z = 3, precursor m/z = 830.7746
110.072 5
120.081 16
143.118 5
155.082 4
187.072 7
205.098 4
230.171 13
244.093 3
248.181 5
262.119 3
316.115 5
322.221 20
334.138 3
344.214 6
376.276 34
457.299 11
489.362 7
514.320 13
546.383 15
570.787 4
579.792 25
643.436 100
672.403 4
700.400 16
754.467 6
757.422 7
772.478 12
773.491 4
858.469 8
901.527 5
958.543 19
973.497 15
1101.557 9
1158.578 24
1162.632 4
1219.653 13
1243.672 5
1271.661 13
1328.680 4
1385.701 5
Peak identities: 376.276: y1, 489.362: y2, 546.383: y3, 643.436: y4, 322.221: y4++, 772.478: y5, 901.527: y6, 958.543: y7, 1162.632: y9, 1219.653: y10, 344.214: b1, 457.299: b2, 514.320: b3, 700.400: b4, 757.422: b5, 858.469: b6, 973.497: b7, 1101.557: b8, 1158.578: b9, 1271.661: b10, 1328.680: b11, 1385.701: b12, 754.467: y5-H2O, 672.403: a4, 1243.672: a10, 155.082: internal PG, 187.072: internal GE, 205.098: internal GF, 244.093: internal DQ, 262.119: internal GGF, 316.115: internal GEE, 334.138: internal FGE, 120.081: immonium F, 230.171: tag ion
First choice: (tmt)-NIGWGTDQGIGGFGEEPGIK(tmt)
Estimated probability: 99%
Modifications: a TMT 6/10/11-plex tag on the N-terminus and a TMT 6/10/11-plex tag on K20
Error: +2.5 ppm
Observed mass: 2489.302 Da
Residues the ladder does not order: none

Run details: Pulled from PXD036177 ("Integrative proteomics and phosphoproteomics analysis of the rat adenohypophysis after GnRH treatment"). Derived from Rattus norvegicus. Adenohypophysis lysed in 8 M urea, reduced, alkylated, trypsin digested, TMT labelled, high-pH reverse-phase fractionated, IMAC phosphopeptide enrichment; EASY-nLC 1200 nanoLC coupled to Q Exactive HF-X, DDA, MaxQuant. The sample: material: adenohypophysis; multiplexed conditions: negative control and GnRH (gonadorelin) treated. Proteolytic enzyme: trypsin. Peptides were fragmented with HCD.